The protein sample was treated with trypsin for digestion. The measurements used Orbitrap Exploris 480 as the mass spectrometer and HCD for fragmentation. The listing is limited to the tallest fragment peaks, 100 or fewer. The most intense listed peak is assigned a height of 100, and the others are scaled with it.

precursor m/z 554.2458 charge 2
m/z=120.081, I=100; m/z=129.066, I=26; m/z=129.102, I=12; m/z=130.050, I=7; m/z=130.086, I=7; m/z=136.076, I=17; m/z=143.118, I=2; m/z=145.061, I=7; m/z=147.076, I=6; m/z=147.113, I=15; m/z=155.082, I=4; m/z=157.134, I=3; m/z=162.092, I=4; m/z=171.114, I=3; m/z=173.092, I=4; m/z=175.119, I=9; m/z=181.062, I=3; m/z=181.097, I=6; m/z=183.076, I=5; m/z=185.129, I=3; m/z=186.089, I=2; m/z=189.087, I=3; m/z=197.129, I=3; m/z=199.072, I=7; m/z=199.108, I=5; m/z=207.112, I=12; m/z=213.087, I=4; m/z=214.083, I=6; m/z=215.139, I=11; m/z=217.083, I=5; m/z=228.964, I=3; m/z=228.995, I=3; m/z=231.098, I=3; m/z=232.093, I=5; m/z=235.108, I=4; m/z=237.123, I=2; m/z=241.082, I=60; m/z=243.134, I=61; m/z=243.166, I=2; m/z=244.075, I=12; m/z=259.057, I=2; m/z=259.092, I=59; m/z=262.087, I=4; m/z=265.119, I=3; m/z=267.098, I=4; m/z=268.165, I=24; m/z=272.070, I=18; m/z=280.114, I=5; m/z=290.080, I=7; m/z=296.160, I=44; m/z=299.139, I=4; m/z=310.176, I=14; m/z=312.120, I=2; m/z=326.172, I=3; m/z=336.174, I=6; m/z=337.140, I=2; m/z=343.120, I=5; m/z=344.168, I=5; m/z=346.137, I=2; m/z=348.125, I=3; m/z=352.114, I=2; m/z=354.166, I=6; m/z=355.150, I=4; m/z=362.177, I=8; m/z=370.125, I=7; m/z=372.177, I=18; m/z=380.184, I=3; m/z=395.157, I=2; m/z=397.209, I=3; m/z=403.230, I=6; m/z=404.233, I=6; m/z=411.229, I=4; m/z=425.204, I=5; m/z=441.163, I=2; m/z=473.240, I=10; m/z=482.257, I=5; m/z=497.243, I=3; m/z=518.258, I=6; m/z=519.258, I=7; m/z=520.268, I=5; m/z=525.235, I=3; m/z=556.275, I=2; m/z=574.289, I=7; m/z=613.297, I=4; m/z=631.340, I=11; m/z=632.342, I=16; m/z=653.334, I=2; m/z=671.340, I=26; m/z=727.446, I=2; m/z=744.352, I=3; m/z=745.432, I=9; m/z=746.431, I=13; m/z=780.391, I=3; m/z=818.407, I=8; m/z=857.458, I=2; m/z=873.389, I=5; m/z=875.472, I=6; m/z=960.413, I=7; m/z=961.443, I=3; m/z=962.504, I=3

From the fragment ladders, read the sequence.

The precursor's neutral mass is 1106.477 Da, given m/z 554.2458 and charge 2+.

y series | from C-terminus | start H2O + H+ (19.018):
y1 147.113: +128.095 = K
y2 310.176: +163.063 = Y
y3 411.229: +101.053 = T
y4 482.257: +71.028 = A
y5 613.297: +131.040 = M
y6 744.352: +131.055 = M
y7 873.389: +129.037 = E
y8 960.413: +87.024 = S
MH+ exceeds the last y ion by 147.07, corresponding to F

For the matched peptide, FSEMMATYK, the calculated mass is 1106.478 Da.

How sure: secure
Ion assignments: {"immonium F": 120.081, "immonium Y": 136.076, "y1": 147.113, "y2": 310.176, "a2": 207.112, "y1-H2O": 129.102, "y1-NH3": 130.086, "y8": 960.413, "y7": 873.389, "y4": 482.257, "b2": 235.108, "y5": 613.297, "y3": 411.229, "y6": 744.352, "SEM internal": 348.125, "b3-H2O": 346.137}